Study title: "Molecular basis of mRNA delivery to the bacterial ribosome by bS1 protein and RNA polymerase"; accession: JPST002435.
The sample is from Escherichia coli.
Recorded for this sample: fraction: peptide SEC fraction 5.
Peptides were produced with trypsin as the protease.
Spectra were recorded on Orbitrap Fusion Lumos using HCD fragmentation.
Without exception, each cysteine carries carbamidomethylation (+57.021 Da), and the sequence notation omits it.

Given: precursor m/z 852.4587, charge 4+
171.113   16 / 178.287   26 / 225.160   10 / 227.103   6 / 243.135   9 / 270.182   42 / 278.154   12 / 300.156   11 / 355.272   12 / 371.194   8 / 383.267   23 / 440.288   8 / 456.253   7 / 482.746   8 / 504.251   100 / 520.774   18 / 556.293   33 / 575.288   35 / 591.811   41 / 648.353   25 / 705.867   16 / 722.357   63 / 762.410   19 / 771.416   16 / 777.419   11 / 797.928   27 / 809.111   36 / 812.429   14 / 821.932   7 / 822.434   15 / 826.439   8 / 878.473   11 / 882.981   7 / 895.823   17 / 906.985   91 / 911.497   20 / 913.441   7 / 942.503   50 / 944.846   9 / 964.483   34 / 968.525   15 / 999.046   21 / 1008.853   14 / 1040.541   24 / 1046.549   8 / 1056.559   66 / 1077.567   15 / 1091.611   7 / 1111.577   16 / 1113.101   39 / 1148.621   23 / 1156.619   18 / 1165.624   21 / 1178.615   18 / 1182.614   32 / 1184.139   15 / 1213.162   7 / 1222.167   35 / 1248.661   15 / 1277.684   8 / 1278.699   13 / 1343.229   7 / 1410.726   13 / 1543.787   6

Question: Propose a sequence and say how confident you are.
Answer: VAVIGGGNSGVEAAIDLAGIVEHVTLLEFAPEMK (near certain)

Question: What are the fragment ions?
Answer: 171.113 [b2], 227.103 [internal PE], 243.135 [internal LE], 270.182 [b3], 278.154 [y2], 300.156 [internal VEA], 355.272 [a4], 371.194 [internal VEAA], 383.267 [b4], 440.288 [b5], 482.746 [y8 2+], 504.251 [y4], 575.288 [y5], 722.357 [y6], 812.429 [b10], 821.932 [y14 2+], 878.473 [y15 2+], 906.985 [y16 2+], 911.497 [b11], 942.503 [y17 2+], 964.483 [y8], 999.046 [y18 2+], 1008.853 [y30 3+], 1040.541 [b12], 1046.549 [y31 3+], 1056.559 [y19 2+], 1077.567 [y9], 1111.577 [b13], 1113.101 [y20 2+], 1148.621 [y21 2+], 1156.619 [b25-H2O 2+], 1165.624 [b25 2+], 1178.615 [y10], 1182.614 [b14], 1184.139 [y22 2+], 1213.162 [b26-H2O 2+], 1222.167 [b26 2+], 1248.661 [y23 2+], 1277.684 [y11], 1278.699 [b27 2+], 1343.229 [b28 2+], 1410.726 [b16], 1543.787 [y13]

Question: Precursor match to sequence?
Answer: That is an error of +6.0 ppm, since the calculated m/z is 852.4536.

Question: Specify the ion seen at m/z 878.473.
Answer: The peak at m/z 878.473 is the ion y15 2+, which here means the last 15 residues (IVEHVTLLEFAPEMK), charge 2+.

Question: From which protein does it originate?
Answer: Alkyl hydroperoxide reductase subunit F (ahpF, P35340), residues 358 to 391.

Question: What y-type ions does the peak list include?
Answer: y2, y4, y5, y6, y8, y9, y10, y11, y13, y14, y15, y16, y17, y18, y19, y20, y21, y22, y23, y30 and y31.